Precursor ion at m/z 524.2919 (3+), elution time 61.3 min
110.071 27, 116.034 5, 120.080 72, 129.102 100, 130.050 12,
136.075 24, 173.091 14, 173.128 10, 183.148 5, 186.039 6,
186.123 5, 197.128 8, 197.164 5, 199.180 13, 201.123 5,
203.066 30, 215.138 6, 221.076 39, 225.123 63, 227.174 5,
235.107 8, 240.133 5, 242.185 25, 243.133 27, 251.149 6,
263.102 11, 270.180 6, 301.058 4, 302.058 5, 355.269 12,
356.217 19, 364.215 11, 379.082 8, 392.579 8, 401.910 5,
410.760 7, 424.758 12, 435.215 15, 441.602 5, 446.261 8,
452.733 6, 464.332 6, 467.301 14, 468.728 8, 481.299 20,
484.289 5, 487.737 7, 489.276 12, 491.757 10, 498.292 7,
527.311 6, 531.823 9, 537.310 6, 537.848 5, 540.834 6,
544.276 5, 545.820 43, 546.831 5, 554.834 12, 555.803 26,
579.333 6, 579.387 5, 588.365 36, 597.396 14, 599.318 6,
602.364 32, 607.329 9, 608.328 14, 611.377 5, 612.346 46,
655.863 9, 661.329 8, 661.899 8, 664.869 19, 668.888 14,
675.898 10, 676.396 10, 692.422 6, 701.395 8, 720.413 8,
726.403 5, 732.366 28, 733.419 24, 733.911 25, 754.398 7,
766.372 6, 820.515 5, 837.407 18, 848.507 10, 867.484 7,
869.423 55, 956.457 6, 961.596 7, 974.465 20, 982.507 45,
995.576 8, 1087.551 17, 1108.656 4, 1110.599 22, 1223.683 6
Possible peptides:
1. [+42.0106]-SILKIHAREIFDS - very high
Modifications: acetylation on the N-terminus | Elemental formula: C71H115N19O21 | Calculated monoisotopic mass: 1569.8515 Da | Precursor mass error: +1.5 ppm | Explained intensity: 39% | Backbone bonds with an ion: 11 of 12 | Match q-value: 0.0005 | Protein: Alpha-enolase (ENO1, P06733) | Position in protein: 2-14 | Organism: Homo sapiens | Measured neutral mass: 1569.854 Da
Interpreted peaks: imm F 120.08; b2-18 225.12; b9^2 545.82; y2 221.08; b10^2 602.36; y2-18 203.07; imm H 110.07; b2 243.13; b8^2 481.30; y8 974.47; y11^2 664.87; b3 356.22; y7 837.41; y9 1087.55; y10^2 608.33; b5 597.40; b1 130.05; int. ILK 355.27; b11^2 iso1 676.40; b11^2 675.90; y11-18^2 655.86; b8 961.60; y8^2 487.74; y8-18 956.46; a2 215.14; b9-17^2 537.31; y6 766.37; y10-18^2 599.32; y9^2 544.28; b5-18 579.39

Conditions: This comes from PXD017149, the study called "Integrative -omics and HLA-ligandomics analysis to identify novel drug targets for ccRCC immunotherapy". Origin (species): Homo sapiens. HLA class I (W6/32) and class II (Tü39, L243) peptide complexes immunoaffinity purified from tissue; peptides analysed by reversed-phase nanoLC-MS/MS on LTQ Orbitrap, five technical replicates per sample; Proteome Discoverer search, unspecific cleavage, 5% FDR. Conditions of this sample: material: tumor tissue; clinical group: clear cell renal cell carcinoma; extract: HLA class II peptides (Tü39 and L243 immunoprecipitation). Protease: none. Precursors were fragmented using HCD; instrument: LTQ Orbitrap.